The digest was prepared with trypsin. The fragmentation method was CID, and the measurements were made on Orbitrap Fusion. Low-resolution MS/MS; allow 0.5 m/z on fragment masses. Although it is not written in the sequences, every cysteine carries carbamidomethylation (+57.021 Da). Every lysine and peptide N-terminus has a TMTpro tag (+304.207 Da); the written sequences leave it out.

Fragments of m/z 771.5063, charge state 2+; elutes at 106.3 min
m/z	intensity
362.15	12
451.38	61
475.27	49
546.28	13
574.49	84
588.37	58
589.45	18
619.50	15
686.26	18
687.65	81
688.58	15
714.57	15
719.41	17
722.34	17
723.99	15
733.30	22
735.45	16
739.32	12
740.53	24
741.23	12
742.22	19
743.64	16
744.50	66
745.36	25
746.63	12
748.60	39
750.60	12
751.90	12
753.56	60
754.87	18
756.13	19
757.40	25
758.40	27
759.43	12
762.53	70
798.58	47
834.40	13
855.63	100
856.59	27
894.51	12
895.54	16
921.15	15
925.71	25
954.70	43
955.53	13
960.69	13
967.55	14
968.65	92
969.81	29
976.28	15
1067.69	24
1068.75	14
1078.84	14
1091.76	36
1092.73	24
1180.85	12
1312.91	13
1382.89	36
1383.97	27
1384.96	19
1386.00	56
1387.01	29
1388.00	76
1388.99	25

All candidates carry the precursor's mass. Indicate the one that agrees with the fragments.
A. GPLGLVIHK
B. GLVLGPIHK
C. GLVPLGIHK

Pick B, GLVLGPIHK. How many b and y ions match? 8 for A, 15 for B and 12 for C.

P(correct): 99%
Ions assigned: y1 +K = 451.38, y2 +H = 588.37, y4 +PI = 798.58, y5 +G = 855.63, y6 +L = 968.65, y7 +V = 1067.69, y8 +L = 1180.85, b1 +G = 362.15, b2 +L = 475.27, b3 +V = 574.49, b4 +L = 687.65, b5 +G = 744.50, b7 +PI = 954.70, b8 +H = 1091.76, precursor-H2O^2 = 762.53, y2+i = 589.45, b4+i = 688.58, b5+i = 745.36, y5+i = 856.59, b7+i = 955.53, y6+i = 969.81, y7+i = 1068.75, b8+i = 1092.73